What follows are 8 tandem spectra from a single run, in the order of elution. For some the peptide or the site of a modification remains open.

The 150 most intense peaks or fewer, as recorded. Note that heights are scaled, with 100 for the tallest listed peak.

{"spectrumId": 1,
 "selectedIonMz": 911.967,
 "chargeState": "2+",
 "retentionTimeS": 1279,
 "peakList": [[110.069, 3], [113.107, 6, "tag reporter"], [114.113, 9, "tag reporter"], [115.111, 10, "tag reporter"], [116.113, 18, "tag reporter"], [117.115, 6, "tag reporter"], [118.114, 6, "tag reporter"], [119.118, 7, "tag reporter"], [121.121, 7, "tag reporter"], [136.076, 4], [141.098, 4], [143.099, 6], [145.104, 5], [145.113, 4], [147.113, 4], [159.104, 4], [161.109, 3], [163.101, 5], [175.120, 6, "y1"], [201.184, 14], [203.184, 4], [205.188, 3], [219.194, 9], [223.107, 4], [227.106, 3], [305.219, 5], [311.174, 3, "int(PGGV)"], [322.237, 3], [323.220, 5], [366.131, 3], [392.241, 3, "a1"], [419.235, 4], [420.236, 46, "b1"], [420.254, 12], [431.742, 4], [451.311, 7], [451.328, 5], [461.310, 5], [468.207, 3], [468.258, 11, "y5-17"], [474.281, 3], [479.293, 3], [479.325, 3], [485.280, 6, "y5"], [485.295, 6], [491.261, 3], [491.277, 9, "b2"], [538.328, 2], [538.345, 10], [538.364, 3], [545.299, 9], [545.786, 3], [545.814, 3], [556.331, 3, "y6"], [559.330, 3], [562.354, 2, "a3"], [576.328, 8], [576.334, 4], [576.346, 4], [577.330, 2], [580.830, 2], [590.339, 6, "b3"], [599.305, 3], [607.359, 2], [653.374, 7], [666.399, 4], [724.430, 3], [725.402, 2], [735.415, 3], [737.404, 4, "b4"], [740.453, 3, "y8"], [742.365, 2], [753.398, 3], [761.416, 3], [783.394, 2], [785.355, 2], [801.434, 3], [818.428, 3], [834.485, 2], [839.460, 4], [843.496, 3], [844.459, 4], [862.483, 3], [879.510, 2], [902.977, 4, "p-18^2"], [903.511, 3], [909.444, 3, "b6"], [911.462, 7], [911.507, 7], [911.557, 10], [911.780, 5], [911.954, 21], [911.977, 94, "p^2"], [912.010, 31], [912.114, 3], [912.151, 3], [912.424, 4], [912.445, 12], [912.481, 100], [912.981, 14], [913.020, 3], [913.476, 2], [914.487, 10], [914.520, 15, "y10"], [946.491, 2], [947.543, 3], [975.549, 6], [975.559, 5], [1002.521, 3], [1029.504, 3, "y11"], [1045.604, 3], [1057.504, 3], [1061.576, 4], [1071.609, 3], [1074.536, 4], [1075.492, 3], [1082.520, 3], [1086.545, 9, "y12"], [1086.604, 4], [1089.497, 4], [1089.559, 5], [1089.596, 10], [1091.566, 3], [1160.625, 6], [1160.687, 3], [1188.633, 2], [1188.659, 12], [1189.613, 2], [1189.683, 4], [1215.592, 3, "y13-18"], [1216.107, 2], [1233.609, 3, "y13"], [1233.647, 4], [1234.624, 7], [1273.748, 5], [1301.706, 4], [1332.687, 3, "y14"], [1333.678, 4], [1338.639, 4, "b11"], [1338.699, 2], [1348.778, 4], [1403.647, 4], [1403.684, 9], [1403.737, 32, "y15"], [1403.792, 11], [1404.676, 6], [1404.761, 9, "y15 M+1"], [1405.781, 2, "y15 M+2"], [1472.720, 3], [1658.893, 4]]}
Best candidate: [iTRAQ8plex]-N[Deamidated]AVFGDSSALAPGGVR
ID confidence: 99%
Next best: none in contention
Monoisotopic mass: 1821.9528 Da
Stretches of unproven order: A9-L10, P12-V15

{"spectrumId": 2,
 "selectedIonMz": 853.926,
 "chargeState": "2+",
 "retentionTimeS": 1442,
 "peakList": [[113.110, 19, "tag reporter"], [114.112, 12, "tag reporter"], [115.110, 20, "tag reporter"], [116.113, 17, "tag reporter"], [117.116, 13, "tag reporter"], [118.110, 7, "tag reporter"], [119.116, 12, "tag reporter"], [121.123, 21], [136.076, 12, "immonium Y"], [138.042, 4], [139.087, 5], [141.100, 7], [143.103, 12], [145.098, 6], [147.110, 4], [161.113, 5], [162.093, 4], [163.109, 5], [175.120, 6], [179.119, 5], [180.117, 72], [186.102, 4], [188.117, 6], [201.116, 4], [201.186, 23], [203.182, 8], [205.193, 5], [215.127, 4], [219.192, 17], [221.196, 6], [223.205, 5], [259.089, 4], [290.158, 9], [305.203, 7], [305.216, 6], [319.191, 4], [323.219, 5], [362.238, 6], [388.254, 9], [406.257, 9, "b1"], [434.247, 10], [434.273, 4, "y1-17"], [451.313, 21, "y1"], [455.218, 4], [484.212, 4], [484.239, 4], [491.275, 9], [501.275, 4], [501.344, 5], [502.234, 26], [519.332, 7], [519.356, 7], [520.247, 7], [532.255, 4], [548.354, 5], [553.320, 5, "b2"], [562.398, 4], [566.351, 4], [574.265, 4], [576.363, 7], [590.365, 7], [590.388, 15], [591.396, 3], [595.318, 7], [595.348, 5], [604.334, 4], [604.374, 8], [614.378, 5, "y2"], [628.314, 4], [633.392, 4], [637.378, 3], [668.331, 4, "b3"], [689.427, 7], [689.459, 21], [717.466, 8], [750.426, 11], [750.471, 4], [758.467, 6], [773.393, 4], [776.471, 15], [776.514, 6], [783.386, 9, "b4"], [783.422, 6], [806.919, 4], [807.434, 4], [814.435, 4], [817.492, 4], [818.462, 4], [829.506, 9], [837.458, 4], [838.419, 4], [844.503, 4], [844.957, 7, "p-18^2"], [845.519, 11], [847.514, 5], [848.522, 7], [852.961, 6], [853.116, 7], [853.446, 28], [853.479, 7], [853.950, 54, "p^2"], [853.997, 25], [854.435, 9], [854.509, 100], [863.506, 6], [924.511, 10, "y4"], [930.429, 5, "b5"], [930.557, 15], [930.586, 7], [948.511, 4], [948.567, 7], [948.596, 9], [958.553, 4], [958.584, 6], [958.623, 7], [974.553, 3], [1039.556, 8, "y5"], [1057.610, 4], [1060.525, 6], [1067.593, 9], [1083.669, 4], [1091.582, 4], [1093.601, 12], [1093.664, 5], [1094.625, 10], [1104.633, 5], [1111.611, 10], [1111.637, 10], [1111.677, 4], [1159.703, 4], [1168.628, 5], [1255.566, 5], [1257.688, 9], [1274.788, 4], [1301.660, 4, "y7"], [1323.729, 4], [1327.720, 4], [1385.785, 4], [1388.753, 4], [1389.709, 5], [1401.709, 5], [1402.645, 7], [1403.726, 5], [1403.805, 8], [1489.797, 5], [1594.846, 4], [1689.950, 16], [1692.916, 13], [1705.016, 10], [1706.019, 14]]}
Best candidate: [iTRAQ8plex]-TFDN[Deamidated]FYYK[iTRAQ8plex]
ID confidence: 90%
Next best: none in contention
Monoisotopic mass: 1705.8813 Da
Stretches of unproven order: none

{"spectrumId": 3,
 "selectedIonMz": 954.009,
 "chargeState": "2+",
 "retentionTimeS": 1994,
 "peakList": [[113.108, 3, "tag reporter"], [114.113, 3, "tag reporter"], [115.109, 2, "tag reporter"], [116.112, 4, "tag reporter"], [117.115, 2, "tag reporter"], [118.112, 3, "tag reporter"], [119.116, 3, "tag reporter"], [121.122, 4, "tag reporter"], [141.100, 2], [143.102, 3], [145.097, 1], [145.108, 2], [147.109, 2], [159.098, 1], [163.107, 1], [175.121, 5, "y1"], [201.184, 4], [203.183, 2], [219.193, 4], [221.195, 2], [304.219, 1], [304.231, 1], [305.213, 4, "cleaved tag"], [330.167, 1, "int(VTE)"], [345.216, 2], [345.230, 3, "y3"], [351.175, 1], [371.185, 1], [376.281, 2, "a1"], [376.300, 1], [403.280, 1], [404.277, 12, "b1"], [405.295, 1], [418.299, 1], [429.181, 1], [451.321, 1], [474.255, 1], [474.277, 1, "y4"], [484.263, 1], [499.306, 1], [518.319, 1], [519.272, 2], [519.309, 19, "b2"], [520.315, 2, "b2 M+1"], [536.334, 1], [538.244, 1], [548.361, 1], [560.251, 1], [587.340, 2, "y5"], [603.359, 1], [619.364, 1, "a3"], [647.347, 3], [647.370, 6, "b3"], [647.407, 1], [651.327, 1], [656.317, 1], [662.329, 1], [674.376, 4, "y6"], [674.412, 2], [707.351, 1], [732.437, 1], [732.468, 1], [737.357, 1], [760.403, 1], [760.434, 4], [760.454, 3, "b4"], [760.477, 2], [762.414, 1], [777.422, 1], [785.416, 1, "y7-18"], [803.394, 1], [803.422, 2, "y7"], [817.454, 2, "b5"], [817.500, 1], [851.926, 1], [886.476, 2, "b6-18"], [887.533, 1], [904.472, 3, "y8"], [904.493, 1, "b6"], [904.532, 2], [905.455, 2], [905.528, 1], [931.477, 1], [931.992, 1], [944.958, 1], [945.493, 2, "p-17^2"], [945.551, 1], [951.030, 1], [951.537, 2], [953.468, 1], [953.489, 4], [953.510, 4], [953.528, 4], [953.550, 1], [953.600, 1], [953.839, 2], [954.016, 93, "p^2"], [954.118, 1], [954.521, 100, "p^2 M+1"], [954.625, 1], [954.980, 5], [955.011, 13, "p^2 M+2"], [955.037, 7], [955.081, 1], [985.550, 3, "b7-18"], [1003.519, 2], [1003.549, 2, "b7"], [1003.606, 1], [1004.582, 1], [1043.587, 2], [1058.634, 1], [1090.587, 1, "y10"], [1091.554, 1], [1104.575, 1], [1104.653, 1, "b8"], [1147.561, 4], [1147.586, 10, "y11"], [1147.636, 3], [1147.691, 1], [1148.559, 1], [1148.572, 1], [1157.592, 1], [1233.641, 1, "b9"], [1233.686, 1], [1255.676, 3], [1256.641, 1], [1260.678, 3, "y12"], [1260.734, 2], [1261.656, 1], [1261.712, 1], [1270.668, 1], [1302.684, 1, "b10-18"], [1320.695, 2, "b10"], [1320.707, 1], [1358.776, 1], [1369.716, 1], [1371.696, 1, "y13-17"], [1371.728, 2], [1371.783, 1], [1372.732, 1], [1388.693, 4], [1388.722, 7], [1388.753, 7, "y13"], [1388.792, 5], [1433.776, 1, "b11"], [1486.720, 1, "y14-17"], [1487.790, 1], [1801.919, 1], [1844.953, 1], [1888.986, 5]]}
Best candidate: [iTRAQ8plex]-VN[Deamidated]QIGSVTESIEAVR
ID confidence: 98%
Next best: none in contention
Monoisotopic mass: 1906.0314 Da
Stretches of unproven order: A13-V14

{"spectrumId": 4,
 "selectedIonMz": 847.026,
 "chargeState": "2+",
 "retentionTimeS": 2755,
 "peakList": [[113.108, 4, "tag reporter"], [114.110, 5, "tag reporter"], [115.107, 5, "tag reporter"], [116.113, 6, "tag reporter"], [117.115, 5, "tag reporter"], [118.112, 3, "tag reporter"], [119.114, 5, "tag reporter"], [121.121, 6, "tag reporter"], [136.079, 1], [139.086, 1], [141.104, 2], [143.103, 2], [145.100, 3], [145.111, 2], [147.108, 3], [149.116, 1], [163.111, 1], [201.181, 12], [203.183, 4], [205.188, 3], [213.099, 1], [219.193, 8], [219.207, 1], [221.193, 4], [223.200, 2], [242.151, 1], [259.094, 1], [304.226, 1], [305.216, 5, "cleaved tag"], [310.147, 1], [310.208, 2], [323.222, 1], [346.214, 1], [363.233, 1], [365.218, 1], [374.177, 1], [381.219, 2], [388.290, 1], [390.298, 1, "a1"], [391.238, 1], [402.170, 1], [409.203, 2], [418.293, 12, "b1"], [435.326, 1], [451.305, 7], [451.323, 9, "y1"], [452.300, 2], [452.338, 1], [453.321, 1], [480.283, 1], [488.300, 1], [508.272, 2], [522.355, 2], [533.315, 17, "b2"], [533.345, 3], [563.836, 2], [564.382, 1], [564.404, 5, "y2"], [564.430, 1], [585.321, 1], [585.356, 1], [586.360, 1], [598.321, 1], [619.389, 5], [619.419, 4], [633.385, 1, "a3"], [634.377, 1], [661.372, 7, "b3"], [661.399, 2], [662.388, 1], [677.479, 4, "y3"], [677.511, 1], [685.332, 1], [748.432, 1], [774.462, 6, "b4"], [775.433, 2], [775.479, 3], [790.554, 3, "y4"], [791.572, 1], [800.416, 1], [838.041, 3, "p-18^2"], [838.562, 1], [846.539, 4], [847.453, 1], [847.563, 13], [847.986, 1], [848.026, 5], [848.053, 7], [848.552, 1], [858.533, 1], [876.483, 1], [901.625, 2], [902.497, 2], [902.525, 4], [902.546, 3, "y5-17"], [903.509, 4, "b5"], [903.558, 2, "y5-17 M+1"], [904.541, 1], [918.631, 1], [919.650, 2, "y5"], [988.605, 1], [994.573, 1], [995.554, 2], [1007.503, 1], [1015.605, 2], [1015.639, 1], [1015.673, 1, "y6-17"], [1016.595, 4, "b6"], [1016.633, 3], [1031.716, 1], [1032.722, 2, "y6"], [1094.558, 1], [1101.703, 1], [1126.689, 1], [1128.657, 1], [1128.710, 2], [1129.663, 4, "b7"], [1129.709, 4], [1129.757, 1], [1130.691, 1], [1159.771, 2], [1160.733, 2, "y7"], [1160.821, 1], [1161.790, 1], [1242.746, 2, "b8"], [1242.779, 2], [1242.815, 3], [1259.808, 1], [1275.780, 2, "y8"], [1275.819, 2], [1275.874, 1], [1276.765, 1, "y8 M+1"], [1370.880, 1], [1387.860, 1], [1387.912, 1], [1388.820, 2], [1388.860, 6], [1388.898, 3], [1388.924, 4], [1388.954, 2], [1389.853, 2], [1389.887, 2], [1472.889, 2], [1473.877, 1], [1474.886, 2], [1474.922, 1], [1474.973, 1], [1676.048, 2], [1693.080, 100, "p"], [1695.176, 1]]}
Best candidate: [iTRAQ8plex]-LDQLQ[Deamidated]LLLK[iTRAQ8plex]
ID confidence: 75%
Next best: [iTRAQ8plex]-LDQLQLLLK[iTRAQ8plex] as its M+1 isotope, probability 20%
A deamidated peptide is hard to tell from a heavier isotope of the unmodified one.

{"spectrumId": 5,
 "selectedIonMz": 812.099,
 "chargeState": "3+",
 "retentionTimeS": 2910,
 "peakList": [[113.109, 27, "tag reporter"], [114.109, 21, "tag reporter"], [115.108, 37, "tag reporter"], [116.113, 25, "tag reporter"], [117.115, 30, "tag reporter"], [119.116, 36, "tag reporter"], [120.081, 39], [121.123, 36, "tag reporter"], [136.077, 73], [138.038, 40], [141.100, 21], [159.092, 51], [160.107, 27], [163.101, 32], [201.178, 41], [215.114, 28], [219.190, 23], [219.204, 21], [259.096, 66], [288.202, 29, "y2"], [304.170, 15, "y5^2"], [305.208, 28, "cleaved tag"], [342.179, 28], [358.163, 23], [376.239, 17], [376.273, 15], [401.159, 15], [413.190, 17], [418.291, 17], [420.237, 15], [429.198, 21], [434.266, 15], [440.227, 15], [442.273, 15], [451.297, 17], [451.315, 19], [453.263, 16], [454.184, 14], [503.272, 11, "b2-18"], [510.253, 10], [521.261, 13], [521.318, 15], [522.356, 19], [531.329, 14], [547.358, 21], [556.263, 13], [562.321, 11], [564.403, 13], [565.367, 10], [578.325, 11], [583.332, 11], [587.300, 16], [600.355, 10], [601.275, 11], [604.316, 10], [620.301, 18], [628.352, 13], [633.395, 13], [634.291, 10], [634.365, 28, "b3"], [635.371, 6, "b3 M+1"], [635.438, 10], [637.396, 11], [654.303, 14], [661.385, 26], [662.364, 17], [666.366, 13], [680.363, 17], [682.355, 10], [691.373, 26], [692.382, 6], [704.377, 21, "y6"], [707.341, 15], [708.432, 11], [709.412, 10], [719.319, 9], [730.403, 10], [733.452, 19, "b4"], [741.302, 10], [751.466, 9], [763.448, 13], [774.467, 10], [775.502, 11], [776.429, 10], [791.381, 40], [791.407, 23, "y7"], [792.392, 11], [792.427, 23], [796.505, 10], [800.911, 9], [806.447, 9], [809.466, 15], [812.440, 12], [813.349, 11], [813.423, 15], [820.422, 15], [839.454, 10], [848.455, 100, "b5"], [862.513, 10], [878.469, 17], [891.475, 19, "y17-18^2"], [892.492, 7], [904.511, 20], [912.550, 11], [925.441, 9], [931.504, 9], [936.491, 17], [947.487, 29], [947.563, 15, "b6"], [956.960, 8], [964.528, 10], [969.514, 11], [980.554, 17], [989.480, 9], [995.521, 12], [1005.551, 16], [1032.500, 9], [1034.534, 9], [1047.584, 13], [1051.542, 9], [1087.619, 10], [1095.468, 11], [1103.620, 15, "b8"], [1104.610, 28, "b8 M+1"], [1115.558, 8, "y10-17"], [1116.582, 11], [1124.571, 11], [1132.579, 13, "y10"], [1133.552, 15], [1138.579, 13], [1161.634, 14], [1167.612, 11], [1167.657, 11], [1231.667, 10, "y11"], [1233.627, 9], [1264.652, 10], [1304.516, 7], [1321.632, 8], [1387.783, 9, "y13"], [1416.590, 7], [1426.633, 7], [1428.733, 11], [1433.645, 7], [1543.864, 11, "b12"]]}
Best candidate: [iTRAQ8plex]-SELVDVVGVVQNVSPTMSIR as its M+1 isotope
ID confidence: 98%
Next best: none in contention
Monoisotopic mass: 2432.3252 Da
Stretches of unproven order: S1-L3, Q11-N12, T16-S18, I19-R20

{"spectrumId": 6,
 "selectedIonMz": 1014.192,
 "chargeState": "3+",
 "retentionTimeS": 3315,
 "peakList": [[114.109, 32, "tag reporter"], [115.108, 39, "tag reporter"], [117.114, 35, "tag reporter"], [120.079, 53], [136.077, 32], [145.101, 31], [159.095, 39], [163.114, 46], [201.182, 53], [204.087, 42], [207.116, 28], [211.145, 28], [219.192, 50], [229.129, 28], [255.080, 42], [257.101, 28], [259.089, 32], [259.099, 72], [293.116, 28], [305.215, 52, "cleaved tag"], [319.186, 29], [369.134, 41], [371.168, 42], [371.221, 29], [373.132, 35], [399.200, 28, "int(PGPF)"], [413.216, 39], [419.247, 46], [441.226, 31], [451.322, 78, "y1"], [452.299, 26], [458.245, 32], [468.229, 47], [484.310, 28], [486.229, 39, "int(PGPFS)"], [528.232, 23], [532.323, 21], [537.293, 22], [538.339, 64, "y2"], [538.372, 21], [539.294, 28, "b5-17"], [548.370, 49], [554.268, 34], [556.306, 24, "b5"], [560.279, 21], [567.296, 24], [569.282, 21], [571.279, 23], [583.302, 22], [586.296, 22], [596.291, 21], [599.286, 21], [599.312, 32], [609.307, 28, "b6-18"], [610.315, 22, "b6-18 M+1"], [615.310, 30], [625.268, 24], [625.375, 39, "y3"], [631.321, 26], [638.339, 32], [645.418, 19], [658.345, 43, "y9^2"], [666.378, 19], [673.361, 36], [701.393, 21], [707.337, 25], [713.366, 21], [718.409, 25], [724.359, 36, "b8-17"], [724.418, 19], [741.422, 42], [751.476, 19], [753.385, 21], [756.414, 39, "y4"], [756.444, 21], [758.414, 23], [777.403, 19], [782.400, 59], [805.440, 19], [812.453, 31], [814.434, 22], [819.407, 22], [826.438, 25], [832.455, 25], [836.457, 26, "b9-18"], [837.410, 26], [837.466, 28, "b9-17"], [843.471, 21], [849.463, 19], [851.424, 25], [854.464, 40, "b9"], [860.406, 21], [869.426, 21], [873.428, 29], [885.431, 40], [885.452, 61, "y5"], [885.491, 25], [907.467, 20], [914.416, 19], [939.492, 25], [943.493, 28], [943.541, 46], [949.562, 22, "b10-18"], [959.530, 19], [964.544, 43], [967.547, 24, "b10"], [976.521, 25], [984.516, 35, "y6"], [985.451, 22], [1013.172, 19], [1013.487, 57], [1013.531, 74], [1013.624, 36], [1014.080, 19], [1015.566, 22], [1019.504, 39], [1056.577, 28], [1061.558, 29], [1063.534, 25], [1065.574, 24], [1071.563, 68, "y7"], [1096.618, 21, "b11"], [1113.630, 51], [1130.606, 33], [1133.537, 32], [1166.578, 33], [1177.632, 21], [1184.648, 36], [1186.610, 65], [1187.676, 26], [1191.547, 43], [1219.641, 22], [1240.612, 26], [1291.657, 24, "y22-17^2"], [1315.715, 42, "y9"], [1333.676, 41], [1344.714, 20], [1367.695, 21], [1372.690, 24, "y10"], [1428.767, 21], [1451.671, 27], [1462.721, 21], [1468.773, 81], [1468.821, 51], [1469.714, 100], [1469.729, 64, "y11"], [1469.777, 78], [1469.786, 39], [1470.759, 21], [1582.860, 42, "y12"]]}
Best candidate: QSLINAGGIIEQSFLPGPFSVEMSSK[iTRAQ8plex]
ID confidence: 99%
Next best: none in contention
Monoisotopic mass: 3039.5894 Da
Stretches of unproven order: Q1-N5, A6-I9, Q12-F14, P18-F19

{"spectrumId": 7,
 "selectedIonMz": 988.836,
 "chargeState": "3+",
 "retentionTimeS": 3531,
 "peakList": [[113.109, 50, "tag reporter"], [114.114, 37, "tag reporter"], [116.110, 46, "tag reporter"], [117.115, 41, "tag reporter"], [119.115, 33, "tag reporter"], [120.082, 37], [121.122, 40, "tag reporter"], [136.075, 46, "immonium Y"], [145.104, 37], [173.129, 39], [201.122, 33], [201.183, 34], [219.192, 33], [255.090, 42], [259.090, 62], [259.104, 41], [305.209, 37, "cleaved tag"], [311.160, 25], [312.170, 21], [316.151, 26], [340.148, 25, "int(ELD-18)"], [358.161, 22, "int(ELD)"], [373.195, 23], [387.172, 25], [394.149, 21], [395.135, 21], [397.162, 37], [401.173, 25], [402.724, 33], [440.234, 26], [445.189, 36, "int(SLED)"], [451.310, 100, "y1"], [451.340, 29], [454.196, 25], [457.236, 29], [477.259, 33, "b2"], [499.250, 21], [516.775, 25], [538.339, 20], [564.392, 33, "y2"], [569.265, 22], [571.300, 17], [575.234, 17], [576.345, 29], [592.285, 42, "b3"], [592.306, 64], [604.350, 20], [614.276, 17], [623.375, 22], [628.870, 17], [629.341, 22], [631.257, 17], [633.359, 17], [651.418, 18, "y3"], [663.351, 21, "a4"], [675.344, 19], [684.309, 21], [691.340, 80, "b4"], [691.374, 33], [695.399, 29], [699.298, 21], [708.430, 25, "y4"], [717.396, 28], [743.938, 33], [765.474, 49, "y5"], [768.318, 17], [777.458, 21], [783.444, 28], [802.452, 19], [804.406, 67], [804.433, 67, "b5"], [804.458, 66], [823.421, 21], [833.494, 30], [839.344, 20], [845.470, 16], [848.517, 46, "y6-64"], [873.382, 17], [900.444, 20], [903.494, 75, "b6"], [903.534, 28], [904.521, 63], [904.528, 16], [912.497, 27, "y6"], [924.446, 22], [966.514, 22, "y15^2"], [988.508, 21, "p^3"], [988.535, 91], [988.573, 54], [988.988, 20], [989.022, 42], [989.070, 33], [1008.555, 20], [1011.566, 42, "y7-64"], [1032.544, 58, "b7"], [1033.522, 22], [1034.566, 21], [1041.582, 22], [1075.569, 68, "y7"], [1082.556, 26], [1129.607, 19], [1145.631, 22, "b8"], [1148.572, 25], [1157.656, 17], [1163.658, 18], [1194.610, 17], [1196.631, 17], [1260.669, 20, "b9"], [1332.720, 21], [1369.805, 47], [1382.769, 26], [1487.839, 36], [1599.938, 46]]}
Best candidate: [iTRAQ8plex]-GDDVIVELDASLEDLYM[Oxidation]GGSLK[iTRAQ8plex] as its M+1 isotope
ID confidence: 99%
Next best: none in contention
Monoisotopic mass: 2962.5306 Da
Stretches of unproven order: G1-D2, A10-L15

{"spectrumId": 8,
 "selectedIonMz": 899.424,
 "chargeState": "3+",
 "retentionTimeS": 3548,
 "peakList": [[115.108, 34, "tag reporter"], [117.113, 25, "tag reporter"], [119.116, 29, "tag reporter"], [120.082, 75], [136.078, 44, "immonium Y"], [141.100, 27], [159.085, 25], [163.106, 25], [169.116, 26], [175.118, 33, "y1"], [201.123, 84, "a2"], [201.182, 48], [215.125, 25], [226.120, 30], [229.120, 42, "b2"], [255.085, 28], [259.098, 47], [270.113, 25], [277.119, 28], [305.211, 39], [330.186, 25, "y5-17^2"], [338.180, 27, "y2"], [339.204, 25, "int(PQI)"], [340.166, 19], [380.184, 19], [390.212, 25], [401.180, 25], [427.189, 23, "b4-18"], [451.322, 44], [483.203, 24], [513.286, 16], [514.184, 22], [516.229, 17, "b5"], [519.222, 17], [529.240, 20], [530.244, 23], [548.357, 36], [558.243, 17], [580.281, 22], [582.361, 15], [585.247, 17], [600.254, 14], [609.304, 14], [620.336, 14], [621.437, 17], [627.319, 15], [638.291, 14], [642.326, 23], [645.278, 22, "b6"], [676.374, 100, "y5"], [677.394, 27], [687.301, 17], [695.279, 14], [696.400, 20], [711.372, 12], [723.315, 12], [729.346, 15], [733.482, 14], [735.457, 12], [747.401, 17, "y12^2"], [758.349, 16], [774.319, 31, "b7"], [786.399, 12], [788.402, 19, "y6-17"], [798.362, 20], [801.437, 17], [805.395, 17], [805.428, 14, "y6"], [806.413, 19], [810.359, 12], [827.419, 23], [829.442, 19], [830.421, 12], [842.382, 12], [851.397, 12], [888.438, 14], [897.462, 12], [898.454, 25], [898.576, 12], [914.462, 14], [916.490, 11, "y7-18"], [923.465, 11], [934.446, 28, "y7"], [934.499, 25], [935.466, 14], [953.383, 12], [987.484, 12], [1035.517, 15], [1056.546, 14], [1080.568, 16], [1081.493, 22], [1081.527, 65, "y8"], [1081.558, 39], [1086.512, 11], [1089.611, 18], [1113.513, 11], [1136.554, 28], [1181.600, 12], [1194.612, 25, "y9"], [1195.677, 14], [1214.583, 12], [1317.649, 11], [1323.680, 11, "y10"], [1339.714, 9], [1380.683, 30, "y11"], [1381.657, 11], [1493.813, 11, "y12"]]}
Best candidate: DLESAEELSTQIGELFEEPQIYR
ID confidence: 99%
Next best: none in contention
Monoisotopic mass: 2695.2865 Da
Stretches of unproven order: D1-L2, E3-A5, L8-Q11, P19-I21

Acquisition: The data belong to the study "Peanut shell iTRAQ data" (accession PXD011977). The sample analysed here came from Arachis hypogaea. The sample: run type: fraction series; material: shell; extract: high-pH reversed-phase peptide fraction; itraq channels: mixed treatment conditions. Protease for the digest: trypsin. Acquisition was done on TripleTOF 5600.